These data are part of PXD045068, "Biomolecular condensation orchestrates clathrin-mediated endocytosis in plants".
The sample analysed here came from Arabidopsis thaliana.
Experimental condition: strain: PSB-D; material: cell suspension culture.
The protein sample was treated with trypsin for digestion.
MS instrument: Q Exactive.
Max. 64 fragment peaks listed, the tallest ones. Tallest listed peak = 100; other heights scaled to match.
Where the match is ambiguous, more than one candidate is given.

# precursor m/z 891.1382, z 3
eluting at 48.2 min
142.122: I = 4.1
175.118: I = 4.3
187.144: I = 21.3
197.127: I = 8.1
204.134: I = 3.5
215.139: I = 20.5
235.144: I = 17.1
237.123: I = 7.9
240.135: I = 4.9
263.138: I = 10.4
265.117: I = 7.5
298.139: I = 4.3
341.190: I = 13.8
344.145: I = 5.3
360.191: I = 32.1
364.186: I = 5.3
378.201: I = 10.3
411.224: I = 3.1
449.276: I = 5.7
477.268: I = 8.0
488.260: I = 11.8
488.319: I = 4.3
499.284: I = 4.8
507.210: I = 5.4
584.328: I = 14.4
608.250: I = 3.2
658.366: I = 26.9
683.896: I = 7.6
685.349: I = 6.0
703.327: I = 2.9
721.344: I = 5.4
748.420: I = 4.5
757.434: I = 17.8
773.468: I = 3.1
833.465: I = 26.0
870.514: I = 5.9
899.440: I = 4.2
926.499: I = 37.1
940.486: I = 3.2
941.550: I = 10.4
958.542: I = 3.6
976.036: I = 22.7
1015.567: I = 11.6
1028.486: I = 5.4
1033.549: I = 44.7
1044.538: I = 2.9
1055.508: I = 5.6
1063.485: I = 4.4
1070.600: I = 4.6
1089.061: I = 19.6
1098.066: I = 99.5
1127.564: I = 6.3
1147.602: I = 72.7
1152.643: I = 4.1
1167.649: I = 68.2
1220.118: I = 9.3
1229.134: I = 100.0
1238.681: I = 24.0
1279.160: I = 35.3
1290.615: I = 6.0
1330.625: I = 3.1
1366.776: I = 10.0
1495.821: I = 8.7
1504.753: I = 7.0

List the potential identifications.
ITYVEDVADGLEKAPEALVGLFHGK (confident)

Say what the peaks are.
y23++ 1229.134 | y21++ 1098.066 | y22++ 1147.602 | y11+ 1167.649 | y20++ 1033.549 | y18++ 926.499 | b3-H2O+ 360.191 | y6+ 658.366 | y16++ 833.465 | y12+ 1238.681 | y19++ 976.036 | a2+ 187.144 | b2+ 215.139 | y21-H2O++ 1089.061 | y7+ 757.434 | int(YV-CO) 235.144 | y11++ 584.328 | y3+ 341.190 | y4+ 488.260 | int(YV) 263.138 | y9+ 941.550 | b3+ 378.201 | y13+ 1366.776 | y23-H2O++ 1220.118 | y14+ 1495.821 | b2-H2O+ 197.127 | b4+ 477.268 | int(TY-CO) 237.123 | y13++ 683.896 | int(TY) 265.117 | b14+ 1504.753 | y8+ 870.514 | a4+ 449.276 | b6+ 721.344 | int(YVED) 507.210 | int(TYV) 364.186 | int(VED) 344.145 | y10+ 1070.600 | y14++ 748.420 | b10+ 1063.485 | int(APE) 298.139 | y2+ 204.134 | int(PEAL) 411.224 | b6-H2O+ 703.327
Probable co-eluting peptide: NESFVHIIDFQISQGGQWVSLIR, charge 3, m/z 891.80; its peaks: y1+ 175.118 | y4+ 488.319 | y6+ 773.468 | b8+ 940.486 | y8+ 958.542 | y9+ 1015.567 | b9+ 1055.508